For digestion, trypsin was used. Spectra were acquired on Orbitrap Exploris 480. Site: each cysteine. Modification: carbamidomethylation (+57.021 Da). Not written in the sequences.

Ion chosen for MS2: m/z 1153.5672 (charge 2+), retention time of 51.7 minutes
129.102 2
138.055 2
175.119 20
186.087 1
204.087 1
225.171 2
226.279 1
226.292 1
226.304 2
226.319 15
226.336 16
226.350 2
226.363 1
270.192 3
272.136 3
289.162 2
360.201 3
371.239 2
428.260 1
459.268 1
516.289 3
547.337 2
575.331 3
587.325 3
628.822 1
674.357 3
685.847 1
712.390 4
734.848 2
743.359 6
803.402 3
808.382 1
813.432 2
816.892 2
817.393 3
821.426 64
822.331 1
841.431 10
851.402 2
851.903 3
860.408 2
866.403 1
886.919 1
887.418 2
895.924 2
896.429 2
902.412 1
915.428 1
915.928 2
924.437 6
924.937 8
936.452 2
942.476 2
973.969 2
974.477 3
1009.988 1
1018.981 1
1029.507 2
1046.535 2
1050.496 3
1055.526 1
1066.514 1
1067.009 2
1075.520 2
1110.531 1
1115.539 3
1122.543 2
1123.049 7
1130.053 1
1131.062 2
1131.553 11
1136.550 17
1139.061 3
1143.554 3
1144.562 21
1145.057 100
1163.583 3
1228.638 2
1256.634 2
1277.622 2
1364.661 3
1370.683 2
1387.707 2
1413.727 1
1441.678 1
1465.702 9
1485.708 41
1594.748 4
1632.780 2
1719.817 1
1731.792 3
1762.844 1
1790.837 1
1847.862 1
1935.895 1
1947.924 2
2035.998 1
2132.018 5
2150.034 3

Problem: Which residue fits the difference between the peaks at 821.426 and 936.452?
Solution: For a gap of 115.026, the match is aspartate (D), with residue mass 115.027.

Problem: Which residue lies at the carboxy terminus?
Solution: Arginine, written R.

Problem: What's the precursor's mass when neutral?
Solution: M = (m/z − 1.00728) × 2 = 2305.120 Da.

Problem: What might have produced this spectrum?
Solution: RLTGFHETSNINDFSAGVANR
Estimated confidence: 0.99

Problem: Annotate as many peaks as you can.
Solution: 175.119 -> y1+, 186.087 -> internal-AN, 270.192 -> b2+, 272.136 -> y2-NH3+, 289.162 -> y2+, 360.201 -> y3+, 371.239 -> b3+, 428.260 -> b4+, 459.268 -> y4+, 516.289 -> y5+, 547.337 -> a5+, 575.331 -> b5+, 587.325 -> y6+, 628.822 -> b11++, 674.357 -> y7+, 685.847 -> b12++, 712.390 -> b6+, 734.848 -> b13-NH3++, 743.359 -> b13++, 808.382 -> b14-NH3++, 813.432 -> a7+, 816.892 -> b14++, 817.393 -> b14++ M+1, 821.426 -> y8+, 841.431 -> b7+, 851.402 -> b15-H2O++, 851.903 -> b15-NH3++, 860.408 -> b15++, 866.403 -> y16++, 886.919 -> b16-H2O++, 887.418 -> b16-NH3++, 895.924 -> b16++, 896.429 -> b16++ M+1, 915.428 -> b17-H2O++, 915.928 -> b17-NH3++, 924.437 -> b17++, 924.937 -> b17++ M+1, 936.452 -> y9+, 942.476 -> b8+, 973.969 -> b18++, 974.477 -> b18++ M+1, 1018.981 -> y19++, 1029.507 -> b9+, 1050.496 -> y10+, 1066.514 -> b20++, 1067.009 -> y20-NH3++, 1075.520 -> y20++, 1143.554 -> b10+, 1144.562 -> parent-H2O++, 1145.057 -> parent-NH3++, 1163.583 -> y11+, 1228.638 -> a11+, 1256.634 -> b11+, 1277.622 -> y12+, 1364.661 -> y13+, 1370.683 -> b12+, 1465.702 -> y14+, 1485.708 -> b13+, 1594.748 -> y15+, 1632.780 -> b14+, 1719.817 -> b15+, 1731.792 -> y16+, 1762.844 -> a16+, 1790.837 -> b16+, 1847.862 -> b17+, 1935.895 -> y18+, 2132.018 -> b20+, 2150.034 -> y20+